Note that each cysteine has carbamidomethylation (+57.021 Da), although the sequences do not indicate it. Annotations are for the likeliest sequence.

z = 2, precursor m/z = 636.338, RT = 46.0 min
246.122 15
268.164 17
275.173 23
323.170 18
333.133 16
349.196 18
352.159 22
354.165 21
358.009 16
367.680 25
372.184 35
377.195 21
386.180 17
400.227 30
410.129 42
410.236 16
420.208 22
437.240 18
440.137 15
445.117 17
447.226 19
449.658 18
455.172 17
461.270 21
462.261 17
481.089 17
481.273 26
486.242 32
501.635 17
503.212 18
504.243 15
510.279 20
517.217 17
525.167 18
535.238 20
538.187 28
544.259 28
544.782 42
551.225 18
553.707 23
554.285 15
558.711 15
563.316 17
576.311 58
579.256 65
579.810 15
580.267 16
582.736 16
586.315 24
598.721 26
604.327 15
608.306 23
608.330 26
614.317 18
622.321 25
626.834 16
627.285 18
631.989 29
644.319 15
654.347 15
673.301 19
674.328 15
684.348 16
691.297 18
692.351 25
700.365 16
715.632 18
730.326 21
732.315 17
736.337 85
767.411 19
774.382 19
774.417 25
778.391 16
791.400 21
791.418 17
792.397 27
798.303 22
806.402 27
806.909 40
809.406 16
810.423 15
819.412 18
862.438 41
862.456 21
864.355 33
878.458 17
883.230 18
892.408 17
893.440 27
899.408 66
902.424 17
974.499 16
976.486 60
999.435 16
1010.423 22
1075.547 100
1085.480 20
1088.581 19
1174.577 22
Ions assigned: [(1075.547, "y10"), (579.256, "y5"), (976.486, "y9"), (481.273, "b5"), (692.351, "y6"), (862.456, "y8"), (774.382, "y7-NH3"), (563.316, "b6-NH3"), (791.418, "y7"), (410.236, "b4"), (674.328, "y6-H2O")]
Plausible peptides:
  PVVNAVIDDTTK, secure, 99%
Modified residues: none
Elemental formula: C55H94N14O20
Theoretical neutral mass: 1270.6769 Da
Matched intensity: 16%
Neutral mass: 1270.661 Da
Peptide ends: one end was not made by the enzyme

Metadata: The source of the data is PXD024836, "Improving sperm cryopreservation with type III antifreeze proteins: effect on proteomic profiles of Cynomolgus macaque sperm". Digested with trypsin. The instrument in this experiment was timsTOF Pro.